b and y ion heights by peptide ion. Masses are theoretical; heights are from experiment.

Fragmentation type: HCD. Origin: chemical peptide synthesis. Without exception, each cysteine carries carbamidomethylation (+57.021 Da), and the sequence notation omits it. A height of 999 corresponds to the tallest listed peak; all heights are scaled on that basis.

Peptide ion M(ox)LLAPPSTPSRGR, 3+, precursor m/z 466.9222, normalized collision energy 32
175.1190 20 y1
261.1267 170 b2
374.2108 160 b3
380.7067 10 y7++
429.2330 230 y8++
445.2479 20 b4
477.7594 999 y9++
513.2780 549 y10++
569.8200 410 y11++
572.3263 40 y5
626.3621 60 y12++
760.4060 20 y7
857.4588 90 y8
954.5115 10 y9

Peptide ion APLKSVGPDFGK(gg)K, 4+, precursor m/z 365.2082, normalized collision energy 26
147.1128 170 y1
169.0972 240 b2
195.1290 30 y2++
282.1812 60 b3
288.1521 20 y7+++
297.1739 210 y4++
327.2027 60 b7++
389.2507 859 y2
403.2138 999 y6++
410.2762 60 b4
430.5786 50 y11+++
431.7245 380 y7++
433.2425 220 b9++
446.2722 719 y3
462.9295 809 y12+++
481.2587 30 y8++
524.7747 30 y9++
588.8222 440 y10++
593.3406 490 y4
596.3766 50 b6
645.3643 210 y11++
653.3981 180 b7
708.3675 490 y5
805.4203 220 y6
862.4418 150 y7
865.4778 40 b9
1048.5422 60 y9

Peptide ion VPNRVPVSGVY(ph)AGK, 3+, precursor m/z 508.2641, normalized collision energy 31
147.1128 50 y1
197.1284 70 b2
204.1343 80 y2
234.1399 110 b4++
275.1714 110 y3
283.6741 110 b5++
309.1384 30 y5++
332.2005 390 b6++
337.6491 40 y6++
381.1651 100 y7++
381.7347 50 b7++
453.7614 30 b9++
467.2725 280 b4
479.2257 50 y9++
518.2010 290 y4
566.3409 220 b5
606.8105 40 y11++
617.2695 90 y5
663.3937 200 b6
663.8319 320 y12++
674.2909 290 y6
712.3583 999 y13++
761.3229 719 y7
762.4621 70 b7
860.3914 60 y8
906.5156 70 b9
957.4442 110 y9
1056.5126 20 y10

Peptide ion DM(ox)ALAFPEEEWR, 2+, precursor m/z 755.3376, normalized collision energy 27
175.1190 30 y1
263.0696 420 b2
334.1067 859 b3
361.1983 60 y2
423.1931 10 y6++
447.1908 270 b4
490.2408 100 y3
496.7273 20 y7++
518.2279 270 b5
619.2834 50 y4
665.2963 110 b6
748.3260 20 y5
845.3788 999 y6
992.4472 669 y7
1063.4844 719 y8
1176.5684 170 y9
1247.6055 170 y10

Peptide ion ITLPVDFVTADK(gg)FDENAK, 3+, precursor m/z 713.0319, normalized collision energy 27
147.1128 50 y1
215.1390 240 b2
218.1499 20 y2
332.1928 30 y3
362.1690 40 y6++
461.2354 60 y4
483.2380 30 y7++
540.7515 20 y8++
576.2624 80 y5
626.7938 40 y10++
676.3281 20 y11++
723.3308 110 y6
749.8622 20 y12++
807.3757 100 y13++
856.9099 50 y14++
905.4363 999 y15++
961.9783 350 y16++
965.4687 70 y7
1012.5022 90 y17++
1080.4956 100 y8
1151.5327 120 y9
1252.5804 200 y10
1351.6488 40 y11
1498.7173 30 y12
1613.7441 20 y13